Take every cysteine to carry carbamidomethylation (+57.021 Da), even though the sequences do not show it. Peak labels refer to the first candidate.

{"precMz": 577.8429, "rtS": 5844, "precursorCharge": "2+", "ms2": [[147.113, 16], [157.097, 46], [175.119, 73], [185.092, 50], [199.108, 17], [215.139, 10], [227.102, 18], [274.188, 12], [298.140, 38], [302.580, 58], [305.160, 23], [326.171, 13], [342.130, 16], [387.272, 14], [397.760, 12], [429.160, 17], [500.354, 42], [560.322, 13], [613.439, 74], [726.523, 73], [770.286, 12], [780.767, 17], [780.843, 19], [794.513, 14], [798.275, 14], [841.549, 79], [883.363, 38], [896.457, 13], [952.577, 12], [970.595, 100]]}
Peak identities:
a2	157.097
y1	175.119
b2	185.092
internal PE-CO	199.108
internal PE	227.102
y2	274.188
internal PED	342.130
y3	387.272
b4	429.160
y4	500.354
y5	613.439
y6	726.523
y7	841.549
y8-H2O	952.577
y8	970.595
Peptide matches: {"SPEDLLLLVR": 0.99}
Calculated mass: 1153.6707 Da
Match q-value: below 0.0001
Protein match: Calmodulin-binding transcription activator 4 (KK1_019859, A0A151U8L5)
Organism: Cajanus cajan
Order taken from the database: S1-P2

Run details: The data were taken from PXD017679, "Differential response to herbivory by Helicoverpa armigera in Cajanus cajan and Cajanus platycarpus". Material from Cajanus cajan was analysed. The sample: material: leaf. enzyme=trypsin. The mass spectrometer was Q Exactive HF.